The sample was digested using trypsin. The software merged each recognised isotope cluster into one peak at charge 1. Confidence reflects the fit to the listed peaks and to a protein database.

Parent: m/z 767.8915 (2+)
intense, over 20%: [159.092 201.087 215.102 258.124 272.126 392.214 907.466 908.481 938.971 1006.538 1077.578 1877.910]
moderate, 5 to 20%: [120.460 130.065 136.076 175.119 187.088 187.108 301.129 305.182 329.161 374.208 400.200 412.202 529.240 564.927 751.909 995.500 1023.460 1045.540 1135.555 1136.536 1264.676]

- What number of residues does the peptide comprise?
  15 residues in total.

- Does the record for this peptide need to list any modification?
  Yes, it is modified: deamidation on N8.

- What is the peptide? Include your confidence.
  EAAWAVSN(deam)LSISGTK (highly likely, 90%)

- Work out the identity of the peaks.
  159.092 is imm W, 187.108 is internal VS, 201.087 is b2, 258.124 is internal AW, 272.126 is b3, 305.182 is y3, 329.161 is internal AAW, 374.208 is y4-H2O, 392.214 is y4, 400.200 is internal AAWA, 529.240 is b5, 907.466 is y9, 1006.538 is y10, 1077.578 is y11

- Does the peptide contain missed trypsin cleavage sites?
  No missed cleavages.

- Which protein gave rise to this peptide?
  Importin subunit alpha (LOC126912176, A0A2H1V517, Spodoptera frugiperda), residues 384 to 398; number of other genes with the same peptide: 1.